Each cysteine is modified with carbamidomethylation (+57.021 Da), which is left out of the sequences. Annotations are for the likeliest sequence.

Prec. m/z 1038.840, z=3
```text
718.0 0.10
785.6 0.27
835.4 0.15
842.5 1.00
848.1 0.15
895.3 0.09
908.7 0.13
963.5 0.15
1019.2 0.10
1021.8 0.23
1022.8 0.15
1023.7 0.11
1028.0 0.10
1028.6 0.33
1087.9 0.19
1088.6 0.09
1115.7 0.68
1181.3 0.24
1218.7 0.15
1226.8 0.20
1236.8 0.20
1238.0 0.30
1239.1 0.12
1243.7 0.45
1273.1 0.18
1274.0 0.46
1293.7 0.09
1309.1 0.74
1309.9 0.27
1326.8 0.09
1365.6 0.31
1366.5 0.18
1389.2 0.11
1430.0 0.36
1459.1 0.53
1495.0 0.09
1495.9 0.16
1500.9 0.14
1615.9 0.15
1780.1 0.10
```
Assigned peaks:
m/z 1309.1: y22(2+)
m/z 1430.0: y24(2+)
m/z 1365.6: y23(2+)
m/z 1238.0: y20(2+)
m/z 1087.9: y18(2+)
m/z 1273.1: y21(2+)
m/z 1326.8: b13
m/z 895.3: y14(2+)
Best hit: AQGEIAANWEGQAFSR(+10)FEEQFQQLSPK(+8) 0.90
Mods: a heavy SILAC label on R16 and a heavy SILAC label on K27
Formula: C126[13C]12H202N32[15N]6O44
Calculated monoisotopic mass: 3113.4962 Da
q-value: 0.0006
Protein match: Type VII secretion system extracellular protein A (esxA, P0C046)
Measured neutral mass: 3113.498 Da
Order taken from the database: A1-G3, N8-W9, E10-A13, F14-K27

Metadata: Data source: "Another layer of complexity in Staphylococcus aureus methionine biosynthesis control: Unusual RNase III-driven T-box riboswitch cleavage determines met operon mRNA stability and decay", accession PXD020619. Source organism: Staphylococcus aureus subsp. aureus str. Newman. Recorded for this sample: strain: Newman; material: cells; medium: chemically defined medium without methionine; treatment: methionine addition after methionine deprivation; dose: 10 mM methionine. Digestion of the proteins employed trypsin. MS2 resolution: low (0.5 m/z tolerance).